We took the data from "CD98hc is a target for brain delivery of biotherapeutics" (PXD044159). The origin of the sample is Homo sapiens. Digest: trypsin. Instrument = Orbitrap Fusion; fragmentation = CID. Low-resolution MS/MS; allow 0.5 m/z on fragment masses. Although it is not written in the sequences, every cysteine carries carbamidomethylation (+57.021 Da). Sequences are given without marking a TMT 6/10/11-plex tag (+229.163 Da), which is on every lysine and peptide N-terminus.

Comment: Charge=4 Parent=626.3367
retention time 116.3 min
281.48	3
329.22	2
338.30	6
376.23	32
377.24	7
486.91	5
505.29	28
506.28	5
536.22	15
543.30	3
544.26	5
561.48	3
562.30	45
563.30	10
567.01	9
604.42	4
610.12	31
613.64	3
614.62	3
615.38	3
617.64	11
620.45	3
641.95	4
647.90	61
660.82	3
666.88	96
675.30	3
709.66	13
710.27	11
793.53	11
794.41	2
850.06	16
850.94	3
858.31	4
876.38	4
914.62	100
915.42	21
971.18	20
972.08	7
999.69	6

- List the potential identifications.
  * QEQIDNQYHSLLELGEK | confident, 99%

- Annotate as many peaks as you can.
  338.30: y4++; 376.23: y1+; 377.24: y1+ M+1; 505.29: y2+; 506.28: y2+ M+1; 544.26: y3-H2O+; 562.30: y3+; 563.30: y3+ M+1; 615.38: b3+; 675.30: y4+; 709.66: y10++; 710.27: b4-H2O+; 793.53: b11++; 850.06: b12++; 914.62: b13++; 971.18: b14++